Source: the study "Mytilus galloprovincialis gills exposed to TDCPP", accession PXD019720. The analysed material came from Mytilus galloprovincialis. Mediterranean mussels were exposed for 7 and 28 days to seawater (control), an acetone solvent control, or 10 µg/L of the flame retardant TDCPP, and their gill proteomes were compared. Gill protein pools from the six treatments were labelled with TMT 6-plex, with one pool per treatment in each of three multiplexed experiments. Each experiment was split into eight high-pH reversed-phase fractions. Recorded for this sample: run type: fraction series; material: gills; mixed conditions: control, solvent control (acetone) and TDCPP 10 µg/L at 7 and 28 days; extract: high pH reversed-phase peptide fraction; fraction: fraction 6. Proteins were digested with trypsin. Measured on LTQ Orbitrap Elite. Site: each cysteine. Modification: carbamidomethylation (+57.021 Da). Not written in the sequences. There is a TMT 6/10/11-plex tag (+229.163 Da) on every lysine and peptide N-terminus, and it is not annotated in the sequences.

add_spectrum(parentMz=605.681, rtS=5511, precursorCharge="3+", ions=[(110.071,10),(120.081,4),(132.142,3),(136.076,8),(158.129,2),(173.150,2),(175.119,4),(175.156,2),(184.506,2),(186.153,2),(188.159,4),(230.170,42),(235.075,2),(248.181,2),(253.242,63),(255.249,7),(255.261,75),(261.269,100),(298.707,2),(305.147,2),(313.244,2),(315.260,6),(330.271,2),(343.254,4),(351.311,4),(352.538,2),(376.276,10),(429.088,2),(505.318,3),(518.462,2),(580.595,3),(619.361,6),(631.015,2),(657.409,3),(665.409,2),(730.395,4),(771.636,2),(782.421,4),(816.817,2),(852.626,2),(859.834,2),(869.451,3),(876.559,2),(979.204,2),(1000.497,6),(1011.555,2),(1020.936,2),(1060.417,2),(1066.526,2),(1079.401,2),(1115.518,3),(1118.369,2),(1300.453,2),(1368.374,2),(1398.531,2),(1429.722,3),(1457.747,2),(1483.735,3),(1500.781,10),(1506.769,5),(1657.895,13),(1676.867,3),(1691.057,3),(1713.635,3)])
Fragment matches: y1 +K 376.276, y2 +E 505.318, y3 +N 619.361, y4 +Y 782.421, y5 +S 869.451, y6 +M 1000.497, y7 +D 1115.518, b1 +L 343.254, a1 315.260, immonium Y 136.076, intact tag 230.170
Candidate: LKDMSYNEK
Probability correct: 0.90
Modified residues: only the fixed ones
Elemental formula: C72[13C]12H138N15[15N]3O23S
Matched intensity: 19%
Bonds covered: 8 of 8
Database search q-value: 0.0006
Residues whose order the peaks leave open: none